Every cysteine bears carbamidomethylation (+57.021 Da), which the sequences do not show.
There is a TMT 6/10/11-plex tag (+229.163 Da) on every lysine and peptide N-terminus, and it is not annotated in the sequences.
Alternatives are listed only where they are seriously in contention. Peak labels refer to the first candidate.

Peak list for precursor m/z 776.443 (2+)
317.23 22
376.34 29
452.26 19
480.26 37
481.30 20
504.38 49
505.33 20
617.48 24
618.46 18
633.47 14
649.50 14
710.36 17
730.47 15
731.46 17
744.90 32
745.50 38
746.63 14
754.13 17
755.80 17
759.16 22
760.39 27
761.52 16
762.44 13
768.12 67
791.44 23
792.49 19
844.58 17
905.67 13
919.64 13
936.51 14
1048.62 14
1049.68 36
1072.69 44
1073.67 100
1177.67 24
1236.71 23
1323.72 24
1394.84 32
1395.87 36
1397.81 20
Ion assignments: 504.38: y_2 | 1072.69: y_8 | 480.26: b_2 | 376.34: y_1 | 791.44: y_5 | 317.23: b_1 | 505.33: y_2+i | 452.26: a_2 | 1048.62: b_8 | 633.47: y_3 | 919.64: b_7
Peptide: SYPALSAEQK (confidence 0.99)
Modifications: only the fixed ones
Chemical formula: C64[13C]8H116N14[15N]2O21
Bonds covered: 6 of 9
From protein: Fructose-bisphosphate aldolase C (ALDOC, P09972)
Organism: Homo sapiens
Measured neutral mass: 1550.871 Da
Termini: one end was not made by the enzyme

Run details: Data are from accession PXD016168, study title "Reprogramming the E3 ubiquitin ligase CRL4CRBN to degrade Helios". Origin (species): Homo sapiens. Conditions of this sample: run type: fraction series; strain: Jurkat; material: cells; health: T-cell acute lymphoblastic leukemia cell line; time: 4 hours; tmt channels: vehicle (DMSO) x3, ALV1 1 µM, ALV2 1 µM; fraction: 22. The digestion used trypsin. Instrument: Orbitrap Fusion Lumos (fragmentation by CID). Fragment tolerance: 0.5 m/z.